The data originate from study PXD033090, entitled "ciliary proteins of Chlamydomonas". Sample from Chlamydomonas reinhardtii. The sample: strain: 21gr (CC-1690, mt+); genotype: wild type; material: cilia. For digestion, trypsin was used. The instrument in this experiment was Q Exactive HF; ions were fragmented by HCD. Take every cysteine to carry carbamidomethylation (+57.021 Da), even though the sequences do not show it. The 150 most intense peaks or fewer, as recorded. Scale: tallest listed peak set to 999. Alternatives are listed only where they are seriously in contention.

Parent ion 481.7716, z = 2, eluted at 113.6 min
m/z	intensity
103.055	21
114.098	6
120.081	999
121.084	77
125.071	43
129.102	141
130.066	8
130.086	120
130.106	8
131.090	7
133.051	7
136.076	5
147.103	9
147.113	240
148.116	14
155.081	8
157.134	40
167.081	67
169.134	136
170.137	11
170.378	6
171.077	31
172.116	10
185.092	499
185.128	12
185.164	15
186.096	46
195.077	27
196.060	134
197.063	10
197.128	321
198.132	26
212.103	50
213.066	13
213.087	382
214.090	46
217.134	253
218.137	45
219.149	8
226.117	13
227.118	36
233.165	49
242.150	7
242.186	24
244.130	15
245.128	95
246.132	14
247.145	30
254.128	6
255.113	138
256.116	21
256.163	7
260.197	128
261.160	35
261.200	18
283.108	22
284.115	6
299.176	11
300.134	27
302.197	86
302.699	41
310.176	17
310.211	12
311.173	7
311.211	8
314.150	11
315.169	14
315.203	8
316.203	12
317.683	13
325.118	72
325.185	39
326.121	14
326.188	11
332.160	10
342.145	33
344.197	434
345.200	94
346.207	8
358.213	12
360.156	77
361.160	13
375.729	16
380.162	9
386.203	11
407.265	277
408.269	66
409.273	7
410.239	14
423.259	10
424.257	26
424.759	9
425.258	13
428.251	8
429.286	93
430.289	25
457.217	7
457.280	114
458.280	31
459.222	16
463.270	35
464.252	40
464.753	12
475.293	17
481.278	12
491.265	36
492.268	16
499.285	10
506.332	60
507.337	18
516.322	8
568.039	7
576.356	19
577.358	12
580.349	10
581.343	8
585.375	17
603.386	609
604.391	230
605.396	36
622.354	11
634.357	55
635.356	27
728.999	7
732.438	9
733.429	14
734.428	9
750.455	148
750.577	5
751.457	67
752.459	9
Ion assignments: y1 at 147.113 | y2 at 260.197 | y3 at 407.265 | y4 at 506.332 | y5 at 603.386 | y5++ at 302.197 | y6 at 750.455 | y6++ at 375.729 | y7++ at 424.257 | b2 at 213.087 | b3 at 360.156 | y1-H2O at 129.102 | y1-NH3 at 130.086 | y2-H2O at 242.186 | y6-NH3 at 733.429 | b2-H2O at 195.077 | b3-H2O at 342.145 | a2 at 185.092 | a3 at 332.160 | internal-PV-CO at 169.134 | internal-PV at 197.128 | internal-PF-CO at 217.134 | internal-VF-CO at 219.149 | internal-FL-CO at 233.165 | internal-PF at 245.128 | internal-VF at 247.145 | internal-FL at 261.160 | internal-FPV at 344.197 | internal-PVFL at 457.280 | internal-FPVF at 491.265 | immonium F at 120.081 | immonium F isotope at 121.084 | y1-H2O isotope at 130.106 | y1-NH3 isotope at 131.090 | y1 isotope at 148.116 | internal-PV-CO isotope at 170.137 | a2 isotope at 186.096 | internal-PV isotope at 198.132 | b2 isotope at 214.090 | internal-PF-CO isotope at 218.137 | internal-PF isotope at 246.132 | y2 isotope at 261.200 | y5++ isotope at 302.699 | internal-FPV isotope at 345.200 | internal-FPV 2nd isotope at 346.207 | b3 isotope at 361.160 | y3 isotope at 408.269 | y3 2nd isotope at 409.273 | y7++ isotope at 424.759 | internal-PVFL isotope at 458.280 | internal-FPVF isotope at 492.268 | y4 isotope at 507.337 | y5 isotope at 604.391 | y5 2nd isotope at 605.396 | y6-NH3 isotope at 734.428 | y6 isotope at 751.457 | y6 2nd isotope at 752.459
Candidates, best first:
1. DPFPVFLK | secure, 99%
Monoisotopic mass: 961.5273 Da; Mass error: +1.4 ppm; Share of listed intensity explained: 80%; Source protein: RIB72 protein (CHLRE_02g091700v5, Q8LKK4); Position in protein: 316-323; Protein's organism: Chlamydomonas reinhardtii; Order taken from the database: none